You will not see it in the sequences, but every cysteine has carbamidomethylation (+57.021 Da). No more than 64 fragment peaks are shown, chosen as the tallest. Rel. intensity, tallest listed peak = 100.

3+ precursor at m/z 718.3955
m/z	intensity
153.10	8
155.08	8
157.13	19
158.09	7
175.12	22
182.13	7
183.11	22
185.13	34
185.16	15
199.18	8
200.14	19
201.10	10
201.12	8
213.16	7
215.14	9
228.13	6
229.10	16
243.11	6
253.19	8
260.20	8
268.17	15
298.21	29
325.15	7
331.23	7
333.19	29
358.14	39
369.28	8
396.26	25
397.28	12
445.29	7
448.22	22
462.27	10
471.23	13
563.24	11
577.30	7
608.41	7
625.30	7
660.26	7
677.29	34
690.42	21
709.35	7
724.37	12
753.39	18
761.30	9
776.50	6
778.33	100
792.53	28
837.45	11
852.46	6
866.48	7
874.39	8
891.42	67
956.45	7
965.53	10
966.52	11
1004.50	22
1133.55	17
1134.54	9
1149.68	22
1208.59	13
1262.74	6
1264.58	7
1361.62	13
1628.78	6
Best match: IALVKPGIPMEIITNDDSAR (99%)
Modifications: none | Molecular formula: C94H161N25O30S | Calculated monoisotopic mass: 2152.1562 Da | Error: +3.9 ppm | Share of listed intensity explained: 71% | Bond coverage: 15 of 19 | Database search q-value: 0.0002 | Taxon: Dreissena polymorpha | Order taken from the database: I1-A2, P6-I8, S18-A19
Annotation:
155.08 → int. PG
157.13 → a2
158.09 → y1-NH3
175.12 → y1
185.13 → b2
185.16 → int. LV-CO
201.10 → int. PM-CO
213.16 → int. LV
215.14 → int. IT
229.10 → int. PM
268.17 → int. PGI
298.21 → b3
333.19 → y3
358.14 → int. PME
369.28 → a4
396.26 → int. KPGI
397.28 → b4
445.29 → b9^2
448.22 → y4
471.23 → int. IPME
563.24 → y5
625.30 → int. PGIPME
660.26 → y6-NH3
677.29 → y6
761.30 → y7-NH3
778.33 → y7
792.53 → b8
874.39 → y8-NH3
891.42 → y8
1004.50 → y9
1133.55 → y10
1149.68 → b11
1262.74 → b12
1264.58 → y11
1628.78 → y15
Further peaks fit a co-eluting peptide: QVNQELFDMALK, charge 2, m/z 718.37; its peaks: b2 228.13, y2 260.20, y3 331.23, y4 462.27, y5 577.30, y6 724.37, y7 837.45, y10 1208.59

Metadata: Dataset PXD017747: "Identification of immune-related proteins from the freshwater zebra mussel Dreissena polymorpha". The sample derives from Dreissena polymorpha. Digest: trypsin. For these measurements the instrument was Q Exactive HF.